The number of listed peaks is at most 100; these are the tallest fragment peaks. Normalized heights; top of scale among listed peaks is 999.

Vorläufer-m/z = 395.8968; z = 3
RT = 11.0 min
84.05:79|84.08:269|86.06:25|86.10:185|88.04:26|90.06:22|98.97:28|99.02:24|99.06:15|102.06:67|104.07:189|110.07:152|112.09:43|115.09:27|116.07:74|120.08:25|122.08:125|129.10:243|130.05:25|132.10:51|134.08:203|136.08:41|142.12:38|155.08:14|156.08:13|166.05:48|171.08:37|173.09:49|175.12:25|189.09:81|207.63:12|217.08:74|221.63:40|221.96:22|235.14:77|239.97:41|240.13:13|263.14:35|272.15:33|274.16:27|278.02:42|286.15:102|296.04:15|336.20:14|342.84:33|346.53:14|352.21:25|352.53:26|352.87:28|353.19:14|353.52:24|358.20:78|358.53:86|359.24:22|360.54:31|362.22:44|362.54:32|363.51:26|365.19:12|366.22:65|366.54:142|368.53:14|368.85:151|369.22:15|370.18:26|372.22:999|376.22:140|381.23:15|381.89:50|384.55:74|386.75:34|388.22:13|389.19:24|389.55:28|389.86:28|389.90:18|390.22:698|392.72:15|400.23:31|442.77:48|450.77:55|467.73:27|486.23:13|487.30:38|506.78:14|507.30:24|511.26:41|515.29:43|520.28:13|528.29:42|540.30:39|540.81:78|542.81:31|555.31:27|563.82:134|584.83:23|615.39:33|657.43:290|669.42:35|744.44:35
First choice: REREKQLRA
Estimated confidence: 0.99
Alternatives: none in contention
Modified residues: none | Chemical formula: C48H88N20O15 | Monoisotopic mass: 1184.6738 Da | Error: -4.4 ppm | Matched intensity: 26% | Bond coverage: 7 of 8 | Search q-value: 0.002 | Species: Homo sapiens | Neutral mass: 1184.669 Da
Fragment ions: 84.05 = imm(E-H2O); 84.08 = imm(K-NH3); 86.10 = imm(L/I); 90.06 = y1; 102.06 = imm(E); 112.09 = imm(R-NH3); 221.63 = b3(2+); 286.15 = b2; 359.24 = y3; 390.22 = prec-NH3(3+); 450.77 = y7(2+); 487.30 = y4; 506.78 = y8-NH3(2+); 515.29 = y8(2+); 540.30 = b8-NH3(2+); 615.39 = y5; 744.44 = y6

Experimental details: Material from Homo sapiens was analysed. HLA class I peptides immunopurified from 1x10^9 cells with W6/32 antibody, eluted with 1% TFA, 5 kDa filtered; Reprosil C18-Aqua capillary column, 180 min 7-40% acetonitrile gradient, Q Exactive Plus data-dependent MS/MS. Sample details: strain: HMy2.C1R transfected with HLA-B*40:02; material: B lymphoblastoid cells; extract: HLA class I-bound peptides (W6/32 immunoaffinity, acid elution). Protease: none. Fragmentation = HCD.